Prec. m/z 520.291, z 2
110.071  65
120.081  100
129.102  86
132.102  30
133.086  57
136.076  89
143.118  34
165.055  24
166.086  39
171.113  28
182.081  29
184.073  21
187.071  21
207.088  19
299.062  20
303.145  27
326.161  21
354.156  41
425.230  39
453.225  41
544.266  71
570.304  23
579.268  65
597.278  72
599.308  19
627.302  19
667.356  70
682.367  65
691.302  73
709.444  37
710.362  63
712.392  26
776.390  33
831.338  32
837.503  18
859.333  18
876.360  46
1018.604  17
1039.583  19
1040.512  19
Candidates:
* KMIPPGIHF: 99%
Share of listed intensity explained: 20%; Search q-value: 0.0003; Species: Homo sapiens; Observed mass: 1038.567 Da
Fragment ions:
120.08 F immonium
667.36 y6
110.07 H immonium
166.09 y1
303.15 y2
570.30 y5

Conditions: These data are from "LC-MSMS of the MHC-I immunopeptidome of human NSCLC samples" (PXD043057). The sample was obtained from Homo sapiens. Conditions of this sample: material: lung tumor tissue; clinical group: non-small cell lung carcinoma; extract: MHC class I immunoprecipitation (W6/32), eluted peptides. Take into account that no protease digestion was applied to these peptides. Data acquired on orbitrap.